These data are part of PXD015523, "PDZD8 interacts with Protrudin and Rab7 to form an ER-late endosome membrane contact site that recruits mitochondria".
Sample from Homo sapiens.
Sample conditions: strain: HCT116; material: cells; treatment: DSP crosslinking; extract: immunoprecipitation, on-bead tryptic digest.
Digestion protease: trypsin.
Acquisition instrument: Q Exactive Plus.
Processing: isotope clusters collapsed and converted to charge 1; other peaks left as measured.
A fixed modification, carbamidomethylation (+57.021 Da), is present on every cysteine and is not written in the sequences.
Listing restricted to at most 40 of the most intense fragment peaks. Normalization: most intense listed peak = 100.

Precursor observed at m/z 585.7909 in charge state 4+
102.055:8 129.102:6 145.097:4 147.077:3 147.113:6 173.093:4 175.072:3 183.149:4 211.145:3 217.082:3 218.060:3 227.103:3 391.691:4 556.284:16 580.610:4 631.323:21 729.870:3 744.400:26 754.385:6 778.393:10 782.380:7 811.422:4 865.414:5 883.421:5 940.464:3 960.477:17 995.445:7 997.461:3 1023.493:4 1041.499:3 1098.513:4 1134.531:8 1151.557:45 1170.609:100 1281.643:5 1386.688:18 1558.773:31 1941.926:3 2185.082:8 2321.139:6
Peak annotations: 147.11 -> y1, 744.40 -> y6, 960.48 -> y8, 1170.61 -> y10, 1386.69 -> y12, 1558.77 -> y14, 556.28 -> b5, 782.38 -> b7, 391.69 -> b7++, 883.42 -> b8, 1041.50 -> b10, 129.10 -> y1-H2O, 1281.64 -> y11-H2O, 865.41 -> b8-H2O, 1023.49 -> b10-H2O, 754.39 -> a7, 145.10 -> internal-TA-CO, 173.09 -> internal-TA, 183.15 -> internal-PL-CO, 211.15 -> internal-PL, 217.08 -> internal-SE, 227.10 -> internal-PE, 102.06 -> immonium E
First choice: DGLRNPETASEPLSEPESQRK
P(correct): 0.90
Close rivals: nothing close
Mods: none
Calculated monoisotopic mass: 2339.1353 Da
Precursor error: -0.4 ppm
Matched intensity: 67%
Precursor neutral mass: 2339.134 Da
Stretches of unproven order: D1-N5, P6-E7, P12-L13, S14-E15, P16-R20